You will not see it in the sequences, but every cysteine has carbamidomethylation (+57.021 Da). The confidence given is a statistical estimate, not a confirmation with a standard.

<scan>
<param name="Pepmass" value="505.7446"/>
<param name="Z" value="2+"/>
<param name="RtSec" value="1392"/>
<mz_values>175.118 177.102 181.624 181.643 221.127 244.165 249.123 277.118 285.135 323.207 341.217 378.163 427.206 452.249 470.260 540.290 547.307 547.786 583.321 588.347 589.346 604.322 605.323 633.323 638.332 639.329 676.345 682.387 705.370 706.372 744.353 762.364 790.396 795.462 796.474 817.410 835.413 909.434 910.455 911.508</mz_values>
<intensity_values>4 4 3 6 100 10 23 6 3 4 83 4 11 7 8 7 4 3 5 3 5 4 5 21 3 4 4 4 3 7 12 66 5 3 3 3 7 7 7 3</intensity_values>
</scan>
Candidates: {"TFEYEPPK": "confident"}
Mods: none | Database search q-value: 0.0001 | Precursor neutral mass: 1009.475 Da | Order not shown by the fragments: P7-K8
Identified fragments: 221.127 a2+ | 244.165 y2+ | 249.123 b2+ | 277.118 FE internal | 323.207 y3-H2O+ | 341.217 y3+ | 378.163 b3+ | 452.249 y4-H2O+ | 470.260 y4+ | 633.323 y5+ | 744.353 y6-H2O+ | 762.364 y6+ | 909.434 y7+

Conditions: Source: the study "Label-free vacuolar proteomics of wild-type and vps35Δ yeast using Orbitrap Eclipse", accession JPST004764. The sample comes from Saccharomyces cerevisiae. Proteins were subjected to digestion with trypsin. Which instrument and fragmentation? Orbitrap Eclipse and HCD.